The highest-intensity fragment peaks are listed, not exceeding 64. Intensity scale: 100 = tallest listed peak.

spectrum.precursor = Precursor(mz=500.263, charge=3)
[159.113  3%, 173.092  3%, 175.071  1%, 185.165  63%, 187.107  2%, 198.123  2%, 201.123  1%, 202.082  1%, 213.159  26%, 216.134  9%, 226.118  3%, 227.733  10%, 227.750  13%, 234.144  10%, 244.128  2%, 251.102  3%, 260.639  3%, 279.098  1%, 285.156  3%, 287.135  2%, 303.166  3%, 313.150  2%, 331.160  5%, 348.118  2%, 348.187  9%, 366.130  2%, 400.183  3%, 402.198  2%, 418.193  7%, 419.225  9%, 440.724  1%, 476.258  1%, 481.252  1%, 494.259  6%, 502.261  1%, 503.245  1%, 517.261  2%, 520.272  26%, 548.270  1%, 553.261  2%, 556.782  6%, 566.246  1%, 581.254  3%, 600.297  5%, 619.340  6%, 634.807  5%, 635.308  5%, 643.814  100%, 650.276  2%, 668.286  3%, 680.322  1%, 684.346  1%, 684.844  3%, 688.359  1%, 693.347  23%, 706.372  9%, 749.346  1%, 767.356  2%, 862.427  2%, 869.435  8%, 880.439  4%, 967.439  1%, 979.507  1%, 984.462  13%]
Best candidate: IVSSKDYSVTANSK, probability 99%
PTMs: none | Explained intensity: 88% | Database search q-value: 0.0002
Explained peaks:
[159.113  3% "internal VS-CO", 173.092  3% "internal TA", 175.071  1% "internal SS", 185.165  63% "a2", 187.107  2% "internal VS", 198.123  2% "none", 201.123  1% "internal VT", 202.082  1% "internal NS", 213.159  26% "b2", 216.134  9% "y2-H2O", 226.118  3% "none", 227.733  10% "none", 227.750  13% "none", 234.144  10% "y2", 244.128  2% "internal KD", 251.102  3% "internal YS", 260.639  3% "y5++", 279.098  1% "internal DY", 285.156  3% "internal SSK-H2O", 287.135  2% "internal TAN", 303.166  3% "internal SSK", 313.150  2% "none", 331.160  5% "y3-NH3", 348.118  2% "internal DYS-H2O", 348.187  9% "y3", 366.130  2% "internal DYS", 400.183  3% "none", 402.198  2% "y4-NH3", 418.193  7% "internal SSKD", 419.225  9% "y4", 440.724  1% "b8++", 476.258  1% "none", 481.252  1% "b9-H2O++", 494.259  6% "precursor-H2O+++", 502.261  1% "y5-H2O", 503.245  1% "y5-NH3", 517.261  2% "none", 520.272  26% "y5", 548.270  1% "y10-NH3++", 553.261  2% "none", 556.782  6% "y10++", 566.246  1% "none", 581.254  3% "none", 600.297  5% "y11++", 619.340  6% "y6", 634.807  5% "y12-H2O++", 635.308  5% "y12-H2O++ 13C", 643.814  100% "y12++", 650.276  2% "none", 668.286  3% "none", 680.322  1% "none", 684.346  1% "y13-H2O++", 684.844  3% "none", 688.359  1% "y7-H2O", 693.347  23% "y13++", 706.372  9% "y7", 749.346  1% "none", 767.356  2% "none", 862.427  2% "b8-H2O", 869.435  8% "y8", 880.439  4% "b8", 967.439  1% "y9-NH3", 979.507  1% "b9", 984.462  13% "y9"]

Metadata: Digestion: trypsin. The data were collected using HCD fragmentation.